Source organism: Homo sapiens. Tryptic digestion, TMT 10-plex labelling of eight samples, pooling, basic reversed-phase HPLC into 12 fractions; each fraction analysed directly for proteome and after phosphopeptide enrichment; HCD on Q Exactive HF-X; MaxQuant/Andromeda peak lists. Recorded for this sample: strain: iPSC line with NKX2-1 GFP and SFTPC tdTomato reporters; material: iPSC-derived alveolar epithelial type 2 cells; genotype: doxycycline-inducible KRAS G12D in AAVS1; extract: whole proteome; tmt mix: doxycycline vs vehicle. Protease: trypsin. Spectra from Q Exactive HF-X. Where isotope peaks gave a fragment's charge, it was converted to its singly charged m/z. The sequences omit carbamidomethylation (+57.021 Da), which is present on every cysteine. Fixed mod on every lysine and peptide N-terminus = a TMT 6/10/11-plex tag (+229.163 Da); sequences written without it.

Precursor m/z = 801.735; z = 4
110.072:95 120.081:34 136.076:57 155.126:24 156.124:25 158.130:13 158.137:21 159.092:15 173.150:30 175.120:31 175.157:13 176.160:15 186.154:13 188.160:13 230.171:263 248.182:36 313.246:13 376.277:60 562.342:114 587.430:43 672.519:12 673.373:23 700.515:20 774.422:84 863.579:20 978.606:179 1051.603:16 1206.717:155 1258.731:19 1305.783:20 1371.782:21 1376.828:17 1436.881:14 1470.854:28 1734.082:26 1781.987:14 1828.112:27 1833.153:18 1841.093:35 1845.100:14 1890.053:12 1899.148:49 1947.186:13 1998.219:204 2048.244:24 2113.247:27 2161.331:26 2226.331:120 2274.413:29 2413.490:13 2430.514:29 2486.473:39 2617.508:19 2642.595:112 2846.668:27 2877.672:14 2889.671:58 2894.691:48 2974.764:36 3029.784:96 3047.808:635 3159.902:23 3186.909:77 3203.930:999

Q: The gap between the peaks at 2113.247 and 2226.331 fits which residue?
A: gap=113.084; residue=leucine or isoleucine (L/I); residue mass=113.084

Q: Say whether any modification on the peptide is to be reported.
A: No, none to report.

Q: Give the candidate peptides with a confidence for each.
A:
#1 KLYDIDVAKVNTLIRPDGEK | 0.99

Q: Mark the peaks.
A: 3203.930 precursor+ | 230.171 whole tag | 1998.219 y14+ | 978.606 b4+ | 1206.717 b6+ | 2226.331 y16+ | 562.342 y3+ | 2642.595 b17+ | 774.422 y5+ | 376.277 y1+ | 136.076 Imm-Y | 1899.148 y13+ | 587.430 b1+ | 2274.413 b14+ | 2430.514 b15+ | 1470.854 y11+ | 1828.112 y12+ | 2113.247 y15+ | 2161.331 b13+ | 1734.082 b9+ | 2048.244 b12+ | 1371.782 y10+ | 1305.783 b7+ | 863.579 b3+ | 700.515 b2+ | 2617.508 y19+ | 1833.153 b10+ | 1376.828 b8+ | 1947.186 b11+ | 2413.490 b15-NH3+ | 672.519 a2+

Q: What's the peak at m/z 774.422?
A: The ion y5+ accounts for m/z 774.422: the last 5 residues (PDGEK), charge 1+.

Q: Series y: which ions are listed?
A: y1, y3, y5, y10, y11, y12, y13, y14, y15, y16 and y19.